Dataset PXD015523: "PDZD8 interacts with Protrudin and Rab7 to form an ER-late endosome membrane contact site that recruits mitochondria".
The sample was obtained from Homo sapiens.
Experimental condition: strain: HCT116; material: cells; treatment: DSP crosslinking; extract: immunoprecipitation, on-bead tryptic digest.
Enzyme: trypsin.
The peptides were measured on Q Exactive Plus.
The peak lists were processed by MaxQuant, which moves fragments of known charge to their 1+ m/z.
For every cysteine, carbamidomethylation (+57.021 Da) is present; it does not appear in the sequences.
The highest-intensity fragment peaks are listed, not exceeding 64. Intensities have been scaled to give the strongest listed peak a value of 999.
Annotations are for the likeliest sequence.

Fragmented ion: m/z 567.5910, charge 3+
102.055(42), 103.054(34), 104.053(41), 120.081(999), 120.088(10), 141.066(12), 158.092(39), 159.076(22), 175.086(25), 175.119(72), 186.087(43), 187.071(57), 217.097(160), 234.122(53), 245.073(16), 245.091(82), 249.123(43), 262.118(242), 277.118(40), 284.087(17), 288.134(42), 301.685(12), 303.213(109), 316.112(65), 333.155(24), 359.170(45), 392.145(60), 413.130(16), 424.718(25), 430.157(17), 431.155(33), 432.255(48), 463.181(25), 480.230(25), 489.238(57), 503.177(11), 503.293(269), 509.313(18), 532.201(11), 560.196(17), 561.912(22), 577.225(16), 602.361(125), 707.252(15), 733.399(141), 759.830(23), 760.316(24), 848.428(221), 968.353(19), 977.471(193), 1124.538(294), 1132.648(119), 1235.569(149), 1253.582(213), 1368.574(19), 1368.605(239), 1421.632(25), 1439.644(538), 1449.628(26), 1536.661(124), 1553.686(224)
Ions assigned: [(175.119, "y1+"), (303.213, "y2+"), (432.255, "y3+"), (503.293, "y4+"), (602.361, "y5+"), (301.685, "y5++"), (733.399, "y6+"), (848.428, "y7+"), (424.718, "y7++"), (977.471, "y8+"), (489.238, "y8++"), (1124.538, "y9+"), (1253.582, "y10+"), (1368.605, "y11+"), (1439.644, "y12+"), (1553.686, "y13+"), (262.118, "b2+"), (333.155, "b3+"), (577.225, "b5+"), (968.353, "b8+"), (158.092, "y1-NH3+"), (480.230, "y8-H2O++"), (1235.569, "y10-H2O+"), (1421.632, "y12-H2O+"), (1536.661, "y13-NH3+"), (245.091, "b2-NH3+"), (431.155, "b4-NH3+"), (560.196, "b5-NH3+"), (234.122, "a2+"), (561.912, "p-NH3+++"), (159.076, "internal AD-CO"), (186.087, "internal NA"), (187.071, "internal AD"), (249.123, "internal EF-CO"), (277.118, "internal EF"), (316.112, "internal ADE"), (392.145, "internal DEF"), (430.157, "internal NADE"), (463.181, "internal ADEF"), (102.055, "imm E"), (104.053, "imm M"), (120.081, "imm F")]
Sequences that fit: {"FNADEFEDMVAEKR": "99%"}
Modifications: none
Chemical formula: C73H109N19O26S
Monoisotopic mass: 1699.7512 Da
Share of listed intensity explained: 89%
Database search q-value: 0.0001
Stretches of unproven order: none